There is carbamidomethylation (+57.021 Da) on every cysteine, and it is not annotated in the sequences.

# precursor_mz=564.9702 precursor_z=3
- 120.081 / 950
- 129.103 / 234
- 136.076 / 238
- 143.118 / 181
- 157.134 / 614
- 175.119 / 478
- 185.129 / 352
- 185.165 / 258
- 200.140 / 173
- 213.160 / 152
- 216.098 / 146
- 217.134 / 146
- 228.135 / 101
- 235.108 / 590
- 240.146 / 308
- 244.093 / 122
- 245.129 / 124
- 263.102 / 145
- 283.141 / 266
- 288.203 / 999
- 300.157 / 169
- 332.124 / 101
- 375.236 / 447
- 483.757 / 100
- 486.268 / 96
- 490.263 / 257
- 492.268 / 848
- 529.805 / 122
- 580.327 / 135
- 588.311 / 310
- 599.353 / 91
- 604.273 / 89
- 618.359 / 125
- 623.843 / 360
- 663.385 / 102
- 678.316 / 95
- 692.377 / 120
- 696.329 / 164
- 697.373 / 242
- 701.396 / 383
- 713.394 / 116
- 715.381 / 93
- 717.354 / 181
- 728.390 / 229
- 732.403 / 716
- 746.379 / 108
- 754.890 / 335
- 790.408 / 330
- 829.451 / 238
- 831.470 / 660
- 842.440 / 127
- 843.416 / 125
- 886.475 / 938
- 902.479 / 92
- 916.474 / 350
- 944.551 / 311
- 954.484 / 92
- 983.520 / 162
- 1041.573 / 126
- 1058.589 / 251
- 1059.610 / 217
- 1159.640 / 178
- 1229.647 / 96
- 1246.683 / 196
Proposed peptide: IADFSTNLVNKDSLR
Certainty: 99%
Other candidates: none close
Mods: none
Calculated monoisotopic mass: 1691.8842 Da
Mass error: +2.7 ppm
Matched intensity: 59%
Backbone bonds with an ion: 14 of 14
Neutral mass: 1691.889 Da
Fragment matches: y1 (175.119), y2 (288.203), y3 (375.236), y4 (490.263), y5 (618.359), y6 (732.403), y7 (831.470), y8 (944.551), y9 (1058.589), y9^2 (529.805), y10 (1159.640), y10^2 (580.327), y11 (1246.683), y11^2 (623.843), y12^2 (697.373), y13^2 (754.890), y14^2 (790.408), b2 (185.129), b3 (300.157), y6-NH3 (715.381), y9-NH3 (1041.573), y11-NH3 (1229.647), y13-NH3^2 (746.379), a2 (157.134), int. LV-CO (185.165), int. NL-CO (200.140), int. LV (213.160), int. TN (216.098), int. NL (228.135), int. FS (235.108), int. DF (263.102), imm. F (120.081)
Probably mixed in: FPGQLNADLR (2+, m/z 565.80): b2 (245.129), y5 (588.311), y6 (701.396), y7 (829.451), y8 (886.475)

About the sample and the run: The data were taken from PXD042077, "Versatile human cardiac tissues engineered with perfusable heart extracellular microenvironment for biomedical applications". The specimen is from Sus scrofa domesticus. Sample details: material: decellularized heart extracellular matrix hydrogel. Cleaved with trypsin. Data were collected with HCD fragmentation on Q Exactive HF.